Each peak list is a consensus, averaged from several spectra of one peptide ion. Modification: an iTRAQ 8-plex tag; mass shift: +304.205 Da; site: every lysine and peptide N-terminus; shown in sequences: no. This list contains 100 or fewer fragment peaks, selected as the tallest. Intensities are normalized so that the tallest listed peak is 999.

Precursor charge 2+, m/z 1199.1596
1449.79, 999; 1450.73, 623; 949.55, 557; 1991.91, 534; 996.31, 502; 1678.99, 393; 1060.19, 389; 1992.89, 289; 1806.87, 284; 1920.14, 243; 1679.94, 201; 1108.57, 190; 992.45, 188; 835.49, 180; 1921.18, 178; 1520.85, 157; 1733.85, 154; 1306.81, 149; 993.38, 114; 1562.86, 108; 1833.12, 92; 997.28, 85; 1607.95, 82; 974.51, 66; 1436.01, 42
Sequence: LFVGNLPFNVDSAQLAQLF
Confidence in the match: 0.99
Modifications: only the fixed ones
Calculated monoisotopic mass: 2396.3047 Da
Share of listed intensity explained: 62%
Residues whose order the peaks leave open: L1-F2, G4-N5, P7-N9, A16-F19
Assigned peaks:
- b5, 835.49
- y9-H2O, 974.51
- y9, 992.45
- y9 iso1, 993.38
- b9, 1306.81
- y13, 1449.79
- y13 iso1, 1450.73
- b11, 1520.85
- y14, 1562.86
- b12, 1607.95
- b13, 1678.99
- b13 iso1, 1679.94
- y16, 1733.85
- b14, 1806.87
- y17, 1833.12
- b15, 1920.14
- b15 iso1, 1921.18

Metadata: Origin (species): Arabidopsis thaliana. The fragments were produced by CID. Expect fragment mass errors of up to 0.5 m/z.